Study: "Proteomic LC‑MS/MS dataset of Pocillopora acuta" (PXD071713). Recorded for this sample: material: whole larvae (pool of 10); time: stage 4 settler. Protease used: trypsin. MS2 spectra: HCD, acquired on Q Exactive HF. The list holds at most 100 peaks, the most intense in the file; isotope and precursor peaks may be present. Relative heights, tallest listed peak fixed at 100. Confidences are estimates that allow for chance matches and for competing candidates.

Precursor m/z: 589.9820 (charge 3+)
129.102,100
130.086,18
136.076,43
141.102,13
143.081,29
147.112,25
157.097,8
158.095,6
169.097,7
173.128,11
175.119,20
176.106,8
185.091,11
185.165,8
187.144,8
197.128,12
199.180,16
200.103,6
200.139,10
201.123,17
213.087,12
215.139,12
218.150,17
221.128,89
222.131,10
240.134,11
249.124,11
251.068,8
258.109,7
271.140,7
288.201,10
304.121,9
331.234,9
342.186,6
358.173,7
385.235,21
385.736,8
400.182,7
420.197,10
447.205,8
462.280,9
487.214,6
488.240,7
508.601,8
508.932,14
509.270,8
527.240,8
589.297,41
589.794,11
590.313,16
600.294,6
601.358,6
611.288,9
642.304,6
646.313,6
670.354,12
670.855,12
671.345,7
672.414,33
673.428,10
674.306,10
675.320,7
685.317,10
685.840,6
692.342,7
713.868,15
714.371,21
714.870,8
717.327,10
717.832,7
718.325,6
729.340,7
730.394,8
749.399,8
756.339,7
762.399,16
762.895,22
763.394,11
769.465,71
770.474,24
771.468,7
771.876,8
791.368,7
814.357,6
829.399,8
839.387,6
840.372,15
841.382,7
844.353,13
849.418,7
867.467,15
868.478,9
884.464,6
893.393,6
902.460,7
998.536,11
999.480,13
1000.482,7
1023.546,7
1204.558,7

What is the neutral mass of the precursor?
The calculation (m/z − 1.00728) × 3 returns 1766.924 Da.

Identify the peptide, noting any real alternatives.
1) AAQELEKNDPPIMLAK [99%]

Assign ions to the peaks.
- y1, 147.11
- y2, 218.15
- y3, 331.23
- y4, 462.28
- y6, 672.41
- y7, 769.47
- y7^2, 385.24
- y9, 998.54
- y13^2, 749.40
- b2, 143.08
- b3, 271.14
- b4, 400.18
- b6, 642.30
- b9, 999.48
- y1-H2O, 129.10
- y1-NH3, 130.09
- y2-H2O, 200.14
- y2-NH3, 201.12
- y8-NH3, 867.47
- parent^2, 884.46
- internal PIM, 342.19
- internal KND, 358.17
- internal EKND, 487.21
- y7^2 M+1, 385.74
- y7 M+1, 770.47
- y8-NH3 M+1, 868.48
- b9 M+1, 1000.48

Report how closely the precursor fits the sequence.
From the calculated m/z, 589.9818, an error of +0.3 ppm follows.

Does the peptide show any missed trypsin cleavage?
No cut occurred after K7, so the count is 1.

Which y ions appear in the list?
y1, y2, y3, y4, y6, y7, y9 and y13.

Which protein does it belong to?
Protein disulfide-isomerase (pdam_00008148, A0A3M6TC53, Pocillopora damicornis), residues 225 to 240; number of other genes with the same peptide: 1.